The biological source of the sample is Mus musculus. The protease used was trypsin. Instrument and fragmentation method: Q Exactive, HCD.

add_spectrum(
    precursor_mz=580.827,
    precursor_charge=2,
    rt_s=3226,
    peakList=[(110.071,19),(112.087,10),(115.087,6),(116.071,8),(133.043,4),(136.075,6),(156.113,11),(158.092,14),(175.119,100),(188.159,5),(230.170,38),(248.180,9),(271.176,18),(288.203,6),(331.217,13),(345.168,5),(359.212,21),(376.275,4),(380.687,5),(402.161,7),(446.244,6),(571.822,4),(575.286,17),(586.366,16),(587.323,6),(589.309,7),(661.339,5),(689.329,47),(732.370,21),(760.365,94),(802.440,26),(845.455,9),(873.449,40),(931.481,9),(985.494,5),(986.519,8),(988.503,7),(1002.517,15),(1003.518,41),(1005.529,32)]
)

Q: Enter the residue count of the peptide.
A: Length: 8 residues.

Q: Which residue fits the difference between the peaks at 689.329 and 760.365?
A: A gap of 71.036 fits alanine (A), residue mass 71.037.

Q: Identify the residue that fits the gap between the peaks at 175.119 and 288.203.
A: The difference is 113.084, which corresponds to leucine or isoleucine (L/I), residue mass 113.084.

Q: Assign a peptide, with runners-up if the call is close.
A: [+229.1629]-ESENAIIR 99%

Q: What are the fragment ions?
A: immonium R-NH3 = 112.087 | y1-NH3 = 158.092 | y1 = 175.119 | whole tag = 230.170 | y2-NH3 = 271.176 | y2 = 288.203 | a1 = 331.217 | b1 = 359.212 | int SENA = 402.161 | b2 = 446.244 | precursor-H2O++ = 571.822 | b3 = 575.286 | y5 = 586.366 | a4 = 661.339 | b4 = 689.329 | a5 = 732.370 | b5 = 760.365 | y7 = 802.440 | a6 = 845.455 | b6 = 873.449

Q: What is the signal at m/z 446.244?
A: Peak m/z 446.244 -> b2: the first 2 residues (ES), charge 1+.

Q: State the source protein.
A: Swi5-dependent recombination DNA repair protein 1 homolog (Sfr1, Q8BP27), residues 215 to 222.

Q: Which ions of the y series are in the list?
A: y1, y2, y5 and y7.